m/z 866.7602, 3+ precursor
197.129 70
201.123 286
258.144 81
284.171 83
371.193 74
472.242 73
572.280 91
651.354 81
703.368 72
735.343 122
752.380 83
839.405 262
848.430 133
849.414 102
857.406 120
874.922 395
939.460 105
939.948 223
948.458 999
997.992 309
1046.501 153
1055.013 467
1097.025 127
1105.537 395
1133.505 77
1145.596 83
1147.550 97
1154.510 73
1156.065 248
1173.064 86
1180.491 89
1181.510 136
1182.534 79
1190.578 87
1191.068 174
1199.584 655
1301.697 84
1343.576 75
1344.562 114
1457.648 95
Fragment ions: 284.171 (y(2)) | 572.280 (y(5)) | 735.343 (y(6)) | 848.430 (y(7)) | 1145.596 (y(10)) | 1301.697 (y(11)) | 651.354 (y(11) 2+) | 752.380 (y(13) 2+) | 839.405 (y(14) 2+) | 874.922 (y(15) 2+) | 948.458 (y(16) 2+) | 997.992 (y(17) 2+) | 1055.013 (y(18) 2+) | 1105.537 (y(19) 2+) | 1156.065 (y(20) 2+) | 1199.584 (y(21) 2+) | 201.123 (b(2)) | 703.368 (b(7)) | 1182.534 (b(11)) | 939.460 (y(16)-H2O 2+) | 939.948 (y(16)-NH3 2+) | 1046.501 (y(18)-NH3 2+) | 1097.025 (y(19)-NH3 2+) | 1147.550 (y(20)-NH3 2+) | 1190.578 (y(21)-H2O 2+) | 1191.068 (y(21)-NH3 2+) | 371.193 (b(4)-H2O) | 472.242 (b(5)-H2O)
Best candidate: SLSTTNVFAC(+71.04)SDRPTVIYSSNHK (confidence 90%)
Mods: propionamide on C10; Molecular formula: C111H176N32O38S; Theoretical neutral mass: 2597.2544 Da; Precursor error: +1.7 ppm; Cleavages seen: 16 of 22; Source protein: DNA damage-binding protein 1 (DDB1, Q16531); Residues: 643-665; Organism: Homo sapiens; Neutral mass: 2597.259 Da; Stretches of unproven order: S1-L2, P14-V16, S19-N21, H22-K23

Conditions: Species sampled: Homo sapiens. Conditions of this sample: material: cells; extract: anti-Flag immunoprecipitation. enzyme=trypsin. Data were collected with HCD fragmentation on Q Exactive HF.